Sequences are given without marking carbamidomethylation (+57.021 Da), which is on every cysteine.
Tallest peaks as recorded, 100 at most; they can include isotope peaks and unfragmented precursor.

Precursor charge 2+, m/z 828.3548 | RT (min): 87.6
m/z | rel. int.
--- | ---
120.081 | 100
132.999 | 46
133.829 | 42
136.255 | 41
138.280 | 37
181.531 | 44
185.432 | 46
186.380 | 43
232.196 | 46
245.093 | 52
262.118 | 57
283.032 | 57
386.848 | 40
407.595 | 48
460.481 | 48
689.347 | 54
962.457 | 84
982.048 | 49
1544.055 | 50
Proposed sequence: FNEDGMLCAGDLEGK
Confidence: 60%
Lower-ranked matches: anything else, 40%
Observed mass: 1654.695 Da
Peak identities:
120.081 → imm. F
245.093 → b2-NH3
262.118 → b2
689.347 → y7
962.457 → y9

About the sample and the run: The material is from Sparus aurata. Recorded for this sample: material: liver; trial: net handling; time: 45 days. Peptides were generated by digestion with trypsin. Source instrument: Q Exactive.